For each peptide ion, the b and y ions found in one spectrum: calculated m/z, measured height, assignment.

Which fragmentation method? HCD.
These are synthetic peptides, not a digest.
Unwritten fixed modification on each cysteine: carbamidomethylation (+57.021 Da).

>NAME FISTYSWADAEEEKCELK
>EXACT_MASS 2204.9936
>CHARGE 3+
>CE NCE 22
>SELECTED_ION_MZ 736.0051
260.197/1% y2
261.160/24% b2
348.192/3% b3
661.301/1% y11++
754.340/3% y12++
797.856/11% y13++
879.388/9% y14++
929.912/9% y15++
973.428/100% y16++
973.909/96% b16++
1029.970/2% y17++

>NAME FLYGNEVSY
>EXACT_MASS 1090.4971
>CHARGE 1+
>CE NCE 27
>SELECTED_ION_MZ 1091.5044
182.081/2% y1
261.160/21% b2
269.113/6% y2
368.182/6% y3
424.223/14% b3
481.245/7% b4
497.224/3% y4
595.287/22% b5
668.289/12% y6
724.330/100% b6
823.398/76% b7
831.352/48% y7
910.430/26% b8
944.436/3% y8

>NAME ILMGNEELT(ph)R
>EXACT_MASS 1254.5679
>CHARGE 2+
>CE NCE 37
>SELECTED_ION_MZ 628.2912
175.119/100% y1
227.175/97% b2
898.367/29% y7
1029.407/38% y8

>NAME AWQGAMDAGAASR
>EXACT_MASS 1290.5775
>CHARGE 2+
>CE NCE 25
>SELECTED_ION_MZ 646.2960
175.119/7% y1
258.124/46% b2
333.188/8% y3
386.182/17% b3
404.225/3% y4
443.204/9% b4
461.247/15% y5
514.241/10% b5
517.738/51% y11++
532.284/21% y6
610.777/8% y12++
645.281/6% b6
647.311/29% y7
778.351/39% y8
849.388/20% y9
906.410/100% y10
1034.468/38% y11

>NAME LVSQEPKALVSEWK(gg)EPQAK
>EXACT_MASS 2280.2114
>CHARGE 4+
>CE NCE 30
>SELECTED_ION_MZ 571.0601
147.113/18% y1
213.160/46% b2
218.150/21% y2
300.192/2% b3
346.208/6% y3
407.725/19% y6++
427.243/3% b8++
443.261/100% y4
500.764/55% y7++
557.293/6% b5
565.285/7% y8++
572.304/71% y5
575.649/6% y14+++
608.801/14% y9++
654.346/3% b6
658.336/6% y10++
661.350/3% y16+++
690.360/83% y17+++
723.383/24% y18+++
750.396/7% y12++
814.442/65% y6
853.478/26% b8
855.465/7% b14++
862.970/31% y14++
927.491/8% y15++
966.562/4% b9
1000.521/31% y7
1035.037/4% y17++
1129.564/8% y8
1216.596/12% y9

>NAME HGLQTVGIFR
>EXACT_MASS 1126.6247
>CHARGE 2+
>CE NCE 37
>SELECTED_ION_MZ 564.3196
175.119/21% y1
195.088/83% b2
308.172/18% b3
322.187/6% y2
435.271/2% y3
436.230/7% b4
492.293/16% y4
537.278/3% b5
591.361/14% y5
636.346/1% b6
692.409/28% y6
806.452/3% b8
820.468/37% y7
933.552/37% y8
990.573/100% y9

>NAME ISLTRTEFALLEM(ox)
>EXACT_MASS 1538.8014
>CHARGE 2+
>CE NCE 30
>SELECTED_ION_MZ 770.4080
166.053/87% y1
295.096/55% y2
408.180/38% y3
510.280/13% b9++
521.264/9% y4
566.822/7% b10++
571.356/5% b5
592.301/5% y5
801.446/15% b7
948.515/14% b8
1019.552/63% b9
1132.636/100% b10
1245.720/74% b11
1374.763/41% b12

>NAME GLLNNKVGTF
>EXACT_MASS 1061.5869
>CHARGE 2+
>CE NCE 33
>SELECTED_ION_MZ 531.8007
166.086/76% y1
171.113/79% b2
267.134/22% y2
276.163/2% y5++
284.197/20% b3
324.155/5% y3
390.206/2% y7++
398.240/3% b4
423.224/5% y4
446.748/11% y8++
512.283/5% b5
551.319/44% y5
640.378/4% b6
665.362/56% y6
739.446/14% b7
779.405/100% y7
796.468/12% b8
892.489/44% y8
897.515/7% b9

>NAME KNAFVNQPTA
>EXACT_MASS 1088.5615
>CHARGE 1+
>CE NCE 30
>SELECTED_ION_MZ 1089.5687
288.155/36% y3
314.182/9% b3
416.214/14% y4
461.251/17% b4
560.319/67% b5
629.325/12% y6
674.362/37% b6
802.421/100% b7

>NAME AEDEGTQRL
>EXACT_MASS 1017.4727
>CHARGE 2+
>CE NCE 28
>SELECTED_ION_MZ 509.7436
132.102/1% y1
201.087/53% b2
288.203/7% y2
316.114/22% b3
409.704/3% y7++
416.262/10% y3
444.196/2% b8++
445.157/5% b4
474.225/3% y8++
517.309/12% y4
574.331/59% y5
703.373/28% y6
818.400/100% y7
887.385/1% b8
947.443/4% y8